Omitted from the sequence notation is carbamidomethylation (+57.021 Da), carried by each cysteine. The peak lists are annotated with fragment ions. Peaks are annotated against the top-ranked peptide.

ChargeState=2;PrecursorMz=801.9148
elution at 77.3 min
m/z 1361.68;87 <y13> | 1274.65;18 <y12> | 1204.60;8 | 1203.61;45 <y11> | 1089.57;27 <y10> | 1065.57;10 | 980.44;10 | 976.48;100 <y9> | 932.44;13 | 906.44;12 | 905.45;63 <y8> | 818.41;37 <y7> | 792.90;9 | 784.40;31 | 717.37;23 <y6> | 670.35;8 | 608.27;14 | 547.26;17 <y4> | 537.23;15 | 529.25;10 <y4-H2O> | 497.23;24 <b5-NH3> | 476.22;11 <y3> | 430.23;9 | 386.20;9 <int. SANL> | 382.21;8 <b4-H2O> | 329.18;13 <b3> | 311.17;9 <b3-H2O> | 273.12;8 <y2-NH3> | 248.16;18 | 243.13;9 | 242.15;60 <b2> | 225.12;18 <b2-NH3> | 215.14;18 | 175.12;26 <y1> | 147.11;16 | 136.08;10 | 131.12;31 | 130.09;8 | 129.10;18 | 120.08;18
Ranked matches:
* LQSANLASTGLAWDR (secure, 99%)
PTMs: none; Theoretical neutral mass: 1601.8162 Da; Error: -0.7 ppm; Intensity explained: 68%; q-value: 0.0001; Organism: Marchantia polymorpha; Observed mass: 1601.815 Da; Order taken from the database: L1-Q2, G10-L11, W13-D14

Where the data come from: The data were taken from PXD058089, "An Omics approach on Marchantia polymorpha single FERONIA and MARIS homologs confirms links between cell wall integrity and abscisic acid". The sample derives from Marchantia polymorpha. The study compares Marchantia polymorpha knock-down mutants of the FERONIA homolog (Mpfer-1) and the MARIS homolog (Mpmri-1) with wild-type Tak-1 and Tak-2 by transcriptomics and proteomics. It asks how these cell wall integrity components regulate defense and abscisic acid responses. Sample conditions: run type: fraction series; material: thallus with rhizoids; pooled conditions: Tak-1, Tak-2, Mpfer-1, Mpmri-1; extract: strong cation exchange fractionation; fraction: SCX fraction 6. Protein cleavage by trypsin. Fragmentation: HCD; instrument: Q Exactive Plus.